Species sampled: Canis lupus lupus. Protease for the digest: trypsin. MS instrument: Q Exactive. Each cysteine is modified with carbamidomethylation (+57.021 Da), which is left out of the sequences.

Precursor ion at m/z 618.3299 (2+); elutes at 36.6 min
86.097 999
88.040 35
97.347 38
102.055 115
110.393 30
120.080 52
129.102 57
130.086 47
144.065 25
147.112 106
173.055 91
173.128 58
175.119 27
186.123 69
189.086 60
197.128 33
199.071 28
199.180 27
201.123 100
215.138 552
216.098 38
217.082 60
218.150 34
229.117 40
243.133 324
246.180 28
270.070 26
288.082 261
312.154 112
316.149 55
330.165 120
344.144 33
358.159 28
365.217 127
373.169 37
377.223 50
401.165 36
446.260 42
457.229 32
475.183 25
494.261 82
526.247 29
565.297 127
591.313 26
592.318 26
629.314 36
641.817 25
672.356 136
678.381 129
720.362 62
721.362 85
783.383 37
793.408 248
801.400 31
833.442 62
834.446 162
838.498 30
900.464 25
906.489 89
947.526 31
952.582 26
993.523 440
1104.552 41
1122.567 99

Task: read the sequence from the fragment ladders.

Precursor m/z 618.3299, charge 2+, neutral mass 1234.645 Da.

y fragments, read from the C-terminus, starting with one water and one proton (19.018):
y1 147.112: +128.094 = K
y2 218.150: +71.038 = A
y3 365.217: +147.067 = F
y4 494.261: +129.044 = E
y5 565.297: +71.036 = A
y6 678.381: +113.084 = L/I
y7 793.408: +115.027 = D
y8 906.489: +113.081 = L/I
y9 993.523: +87.034 = S
y10 1122.567: +129.044 = E
Beyond the last y ion, up to the whole peptide (MH+): 113.09 = L/I

For the b series, read from the N-terminus and start from a proton (1.007):
b2 243.133: +242.126 = a gap, perhaps E + L/I, or K + N
b3 330.165: +87.032 = S

This spectrum was matched to LESLDLAEFAK, which has a computed mass of 1234.645 Da. Telling L from I takes more than these masses.

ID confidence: 0.99
Peak labels: imm. L/I = 86.10, imm. D = 88.04, imm. E = 102.06, imm. F = 120.08, y1-H2O = 129.10, y1-NH3 = 130.09, y1 = 147.11, internal ES-CO = 189.09, internal ES-H2O = 199.07, y2-NH3 = 201.12, a2 = 215.14, internal ES = 217.08, y2 = 218.15, internal LD = 229.12, b2 = 243.13, b3-H2O = 312.15, internal SLD = 316.15, b3 = 330.17, y3 = 365.22, y4 = 494.26, y5 = 565.30, y6 = 678.38, y7 = 793.41, y8 = 906.49, y9 = 993.52, y10-H2O = 1104.55, y10 = 1122.57